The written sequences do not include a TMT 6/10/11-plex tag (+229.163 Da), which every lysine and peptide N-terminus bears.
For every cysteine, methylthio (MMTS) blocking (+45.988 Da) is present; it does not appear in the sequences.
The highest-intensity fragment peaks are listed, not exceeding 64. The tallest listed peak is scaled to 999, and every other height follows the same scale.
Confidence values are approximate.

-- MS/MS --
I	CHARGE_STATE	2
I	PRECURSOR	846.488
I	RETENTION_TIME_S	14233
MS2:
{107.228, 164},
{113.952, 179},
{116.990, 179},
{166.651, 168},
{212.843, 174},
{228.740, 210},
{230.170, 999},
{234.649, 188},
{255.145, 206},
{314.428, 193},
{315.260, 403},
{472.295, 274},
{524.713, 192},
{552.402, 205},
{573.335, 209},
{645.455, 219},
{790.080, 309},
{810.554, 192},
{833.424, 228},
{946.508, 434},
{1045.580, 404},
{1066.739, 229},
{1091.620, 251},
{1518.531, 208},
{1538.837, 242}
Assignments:
m/z 1091.620: y9
m/z 472.295: b2
m/z 833.424: b5
m/z 946.508: b6
m/z 1045.580: b7
m/z 255.145: y2-NH3
m/z 315.260: a1
m/z 230.170: cleaved tag
Assignment: LEETMLVVYLPR (0.90)
Formula: C75[13C]4H131N16[15N]O21S; Theoretical neutral mass: 1690.9531 Da; Matched intensity: 48%; Bond coverage: 5 of 11; Residues the ladder does not order: L1-E2, T4-M5, V8-R12

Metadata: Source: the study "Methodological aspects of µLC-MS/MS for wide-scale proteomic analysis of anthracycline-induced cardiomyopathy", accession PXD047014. Organism: Oryctolagus cuniculus. Conditions of this sample: strain: New Zealand White; material: left ventricular myocardium; tmt channels: daunorubicin-treated and saline control, 3 animals each. The protease here was trypsin. The mass spectrometer used was Q Exactive, with HCD as the fragmentation method.